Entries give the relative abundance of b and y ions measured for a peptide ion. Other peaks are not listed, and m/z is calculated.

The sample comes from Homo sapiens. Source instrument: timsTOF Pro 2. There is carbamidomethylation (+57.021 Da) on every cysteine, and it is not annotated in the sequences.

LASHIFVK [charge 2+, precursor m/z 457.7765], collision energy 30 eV
409.219	59	b4
506.334	98	y4
522.303	100	b5
643.393	29	y5
669.372	27	b6
730.425	69	y6
801.462	34	y7

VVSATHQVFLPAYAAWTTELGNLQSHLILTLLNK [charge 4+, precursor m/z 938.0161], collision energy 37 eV
362.193	62	b7++
487.324	67	y4
541.803	91	b10++
588.372	64	y5
625.848	72	b12++
640.390	58	y11++
696.932	63	y12++
701.456	64	y6
707.380	100	b13++
742.898	84	b14++
753.954	46	y13++
778.417	39	b15++
782.464	60	y14++
822.447	35	b8
839.007	71	y15++
871.457	80	b16++
903.528	62	y16++
921.981	53	b17++
954.052	50	y17++
969.515	59	b9
1004.576	45	y18++
1037.026	61	b19++
1082.599	72	b10
1093.568	53	b20++
1097.615	58	y19++
1122.078	43	b21++
1133.134	71	y20++
1168.652	63	y21++
1235.642	34	b23++
1250.184	43	y22++
1250.689	45	b12
1334.229	31	y24++
1484.790	36	b14
1555.827	64	b15

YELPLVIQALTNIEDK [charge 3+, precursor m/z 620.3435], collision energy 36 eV
262.140	33	y2
293.113	74	b2
391.182	35	y3
406.197	46	b3
503.250	39	b4
504.266	53	y4
516.272	64	y9++
616.334	36	b5
618.309	27	y5
715.403	48	b6
719.357	100	y6
828.487	33	b7
832.441	33	y7
903.478	75	y8
956.545	14	b8
1031.537	24	y9
1144.621	19	y10
1695.953	5	y15

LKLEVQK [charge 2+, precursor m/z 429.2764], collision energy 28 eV
242.186	73	b2
275.171	89	y2
355.270	63	b3
374.240	100	y3
503.282	53	y4
616.366	47	y5
711.440	43	b6
744.461	43	y6

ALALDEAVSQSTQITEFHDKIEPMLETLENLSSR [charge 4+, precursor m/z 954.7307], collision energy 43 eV
175.119	3	y1
256.166	100	b3
262.151	35	y2
369.250	24	b4
462.267	17	y4
484.277	32	b5
576.310	32	y5
613.319	56	b6
684.356	63	b7
695.356	42	y12++
705.353	60	y6
759.877	23	y13++
783.425	40	b8
818.437	53	y7
870.457	28	b9
919.484	31	y8
937.980	16	y16++
971.481	23	b18++
1006.510	51	y17++
1048.527	19	y9
1080.044	22	y18++
1085.547	34	b11
1093.042	39	b20++
1144.565	32	y19++
1161.611	32	y10
1186.595	20	b12
1195.089	47	y20++
1251.631	32	y21++
1292.651	42	y11
1328.152	8	b24++
1366.184	17	y23++
1389.704	9	y12
1427.738	18	b14
1473.729	18	y25++
1517.245	26	y26++
1518.747	3	y13
1566.780	19	y27++

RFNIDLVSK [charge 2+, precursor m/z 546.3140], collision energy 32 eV
234.145	50	y2
418.220	30	b3
446.297	79	y4
531.304	30	b4
561.324	28	y5
646.331	100	b5
674.408	27	y6
759.415	87	b6
858.483	74	b7
935.520	5	y8
945.515	45	b8

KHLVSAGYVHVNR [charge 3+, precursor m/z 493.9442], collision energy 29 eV
388.230	61	y3
422.725	100	y7++
501.759	37	y9++
525.289	42	y4
624.358	32	y5
676.365	43	y12++
844.442	29	y7
856.468	32	b8
915.480	32	y8
1002.512	52	y9

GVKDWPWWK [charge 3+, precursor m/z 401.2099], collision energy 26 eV
333.192	88	y2
400.219	88	b4
519.271	100	y3
586.298	50	b5
616.324	96	y4
683.351	83	b6
802.404	65	y5

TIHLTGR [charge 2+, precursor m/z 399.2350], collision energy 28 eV
352.198	24	b3
446.272	50	y4
566.330	4	b5
583.331	100	y5
623.351	13	b6
696.415	2	y6

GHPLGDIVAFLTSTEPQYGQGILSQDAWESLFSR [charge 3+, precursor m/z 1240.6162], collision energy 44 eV
409.219	60	y3
522.303	75	y4
609.336	100	y5
705.375	83	b14++
789.425	63	b8
860.462	58	b9
924.457	53	y7
963.983	84	b18++
978.976	70	y17++
1056.523	67	b20++
1091.532	94	y19++
1198.118	54	b23++
1206.577	68	y21++
1241.634	92	b24++
1325.612	39	y11
1357.159	71	y24++
1438.696	35	y12
1538.785	42	b15
1608.802	42	y14

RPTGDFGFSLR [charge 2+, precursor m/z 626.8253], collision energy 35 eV
254.161	42	b2
375.235	41	y3
522.303	49	y4
527.257	25	b5
579.325	43	y5
674.326	18	b6
726.393	100	y6
731.347	4	b7
841.420	31	y7
878.416	37	b8
898.442	31	y8
965.448	33	b9
999.489	35	y9
1078.532	28	b10
1096.542	14	y10

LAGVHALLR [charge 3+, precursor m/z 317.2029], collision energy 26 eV
288.203	57	y2
401.287	81	y3
472.324	83	y4
609.383	100	y5
765.473	64	y7